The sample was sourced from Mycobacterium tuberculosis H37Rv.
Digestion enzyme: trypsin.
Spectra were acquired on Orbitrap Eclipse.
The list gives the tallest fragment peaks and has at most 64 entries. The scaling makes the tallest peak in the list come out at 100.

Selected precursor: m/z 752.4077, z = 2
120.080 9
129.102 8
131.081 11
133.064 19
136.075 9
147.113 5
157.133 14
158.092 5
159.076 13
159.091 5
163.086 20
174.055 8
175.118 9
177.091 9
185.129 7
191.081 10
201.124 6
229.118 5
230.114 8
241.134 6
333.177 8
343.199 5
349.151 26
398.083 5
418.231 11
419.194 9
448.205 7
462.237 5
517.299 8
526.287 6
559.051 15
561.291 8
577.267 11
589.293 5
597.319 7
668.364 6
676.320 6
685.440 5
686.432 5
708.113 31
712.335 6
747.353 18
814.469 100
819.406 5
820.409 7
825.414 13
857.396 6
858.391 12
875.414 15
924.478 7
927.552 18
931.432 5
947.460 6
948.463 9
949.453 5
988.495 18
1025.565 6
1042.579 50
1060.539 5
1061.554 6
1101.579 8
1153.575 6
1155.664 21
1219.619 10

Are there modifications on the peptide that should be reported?
Yes, modified as follows: oxidation to kynurenine on W3.

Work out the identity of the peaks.
814.469 [y8], 1042.579 [y10], 349.151 [b3], 1155.664 [y11], 927.552 [y9], 159.076 [b2], 131.081 [a2], 577.267 [b5], 418.231 [y4], 419.194 [internal-W[Trp->Kynurenin]LD], 517.299 [y5], 129.102 [y1-H2O], 526.287 [internal-PSLVE], 201.124 [y2-NH3], 462.237 [b4], 159.091 [immonium W], 147.113 [y1]

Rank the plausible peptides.
SAW[Trp->Kynurenin]LDIPSLVEAAK (90%)

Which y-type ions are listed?
y1, y4, y5, y8, y9, y10 and y11.